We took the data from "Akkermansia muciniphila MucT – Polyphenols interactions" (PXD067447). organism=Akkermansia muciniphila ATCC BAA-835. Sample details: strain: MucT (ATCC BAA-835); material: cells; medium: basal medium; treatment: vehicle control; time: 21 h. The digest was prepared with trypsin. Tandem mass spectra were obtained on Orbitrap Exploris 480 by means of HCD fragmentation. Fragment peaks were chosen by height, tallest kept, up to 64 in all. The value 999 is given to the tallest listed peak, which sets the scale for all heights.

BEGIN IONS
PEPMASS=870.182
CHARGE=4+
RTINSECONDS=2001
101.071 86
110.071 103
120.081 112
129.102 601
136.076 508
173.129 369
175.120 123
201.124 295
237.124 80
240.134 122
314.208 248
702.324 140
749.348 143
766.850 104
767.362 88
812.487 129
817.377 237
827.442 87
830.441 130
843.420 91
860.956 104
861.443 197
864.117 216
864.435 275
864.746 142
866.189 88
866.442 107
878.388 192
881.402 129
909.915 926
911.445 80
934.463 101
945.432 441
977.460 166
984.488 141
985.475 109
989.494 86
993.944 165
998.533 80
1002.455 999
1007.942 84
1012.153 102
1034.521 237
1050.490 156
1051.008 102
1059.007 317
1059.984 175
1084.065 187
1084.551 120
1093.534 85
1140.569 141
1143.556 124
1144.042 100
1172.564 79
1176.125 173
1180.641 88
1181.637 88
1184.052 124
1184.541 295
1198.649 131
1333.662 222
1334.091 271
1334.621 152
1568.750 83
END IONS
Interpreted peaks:
1002.46	y17^2+
909.92	y15^2+
136.08	Y immonium
945.43	y16^2+
173.13	a2
1059.01	y18^2+
201.12	b2
314.21	b3
817.38	y13^2+
993.94	y17-NH3^2+
1050.49	y18-NH3^2+
702.32	y11^2+
1198.65	b12
830.44	b16^2+
812.49	b8
881.40	y14^2+
1184.05	y20^2+
175.12	y1
766.85	y12^2+
934.46	y7
1181.64	b12-NH3
1180.64	b12-H2O
101.07	Q immonium
Peptide candidates:
1. SIIIDAKAPMASYLNAGQTENPEERSQWMAR, probability 99%
Intensity explained: 50% | Stretches of unproven order: S1-I2, I4-A8, P9-A11, N21-E24, R25-A30